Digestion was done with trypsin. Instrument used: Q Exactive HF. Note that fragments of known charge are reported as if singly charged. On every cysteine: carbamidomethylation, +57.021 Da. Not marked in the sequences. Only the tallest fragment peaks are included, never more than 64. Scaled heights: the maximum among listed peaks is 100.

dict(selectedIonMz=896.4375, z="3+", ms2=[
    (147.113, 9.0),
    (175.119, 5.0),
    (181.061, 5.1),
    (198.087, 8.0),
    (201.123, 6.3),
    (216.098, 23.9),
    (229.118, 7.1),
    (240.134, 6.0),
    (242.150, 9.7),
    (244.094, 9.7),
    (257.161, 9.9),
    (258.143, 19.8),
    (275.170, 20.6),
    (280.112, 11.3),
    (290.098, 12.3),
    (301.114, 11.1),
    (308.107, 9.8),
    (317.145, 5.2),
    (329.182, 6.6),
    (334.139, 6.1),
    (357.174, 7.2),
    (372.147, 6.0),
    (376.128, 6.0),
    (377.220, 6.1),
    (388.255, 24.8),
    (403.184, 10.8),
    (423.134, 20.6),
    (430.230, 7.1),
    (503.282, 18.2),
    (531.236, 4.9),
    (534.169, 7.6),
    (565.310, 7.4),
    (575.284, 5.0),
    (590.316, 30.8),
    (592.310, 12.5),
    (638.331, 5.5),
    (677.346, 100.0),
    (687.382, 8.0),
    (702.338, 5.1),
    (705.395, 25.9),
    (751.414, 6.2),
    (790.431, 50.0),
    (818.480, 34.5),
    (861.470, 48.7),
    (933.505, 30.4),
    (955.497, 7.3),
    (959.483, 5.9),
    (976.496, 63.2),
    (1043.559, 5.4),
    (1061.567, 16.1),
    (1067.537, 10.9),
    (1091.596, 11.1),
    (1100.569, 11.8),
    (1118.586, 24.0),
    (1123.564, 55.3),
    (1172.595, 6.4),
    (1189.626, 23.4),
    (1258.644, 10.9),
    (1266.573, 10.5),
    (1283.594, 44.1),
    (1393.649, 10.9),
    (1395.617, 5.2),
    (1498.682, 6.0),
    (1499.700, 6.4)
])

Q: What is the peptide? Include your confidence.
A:
* KFTSQLLDQGASQCFDALSSDLQK, 99%

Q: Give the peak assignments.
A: 147.113 (y1+); 198.087 (int SQ-H2O); 201.123 (int LS); 216.098 (int SQ); 229.118 (int LD); 242.150 (int QL); 244.094 (int DQ); 257.161 (y2-H2O+); 258.143 (y2-NH3+); 275.170 (y2+); 280.112 (int CF-CO); 290.098 (int SSD); 301.114 (int DQG); 308.107 (int CF); 317.145 (int TSQ); 329.182 (int SQL); 334.139 (int FDA); 357.174 (int LDQ); 376.128 (int SQC); 377.220 (b3+); 388.255 (y3+); 403.184 (int LSSD); 423.134 (int CFD); 430.230 (int TSQL); 503.282 (y4+); 575.284 (b5-NH3+); 590.316 (y5+); 592.310 (b5+); 677.346 (y6+); 687.382 (b6-H2O+); 705.395 (b6+); 790.431 (y7+); 818.480 (b7+); 861.470 (y8+); 933.505 (b8+); 976.496 (y9+); 1043.559 (b9-H2O+); 1061.567 (b9+); 1100.569 (b10-H2O+); 1118.586 (b10+); 1123.564 (y10+); 1172.595 (b11-NH3+); 1189.626 (b11+); 1258.644 (b12-H2O+); 1266.573 (y11-NH3+); 1283.594 (y11+); 1393.649 (y12-H2O+); 1498.682 (y13+)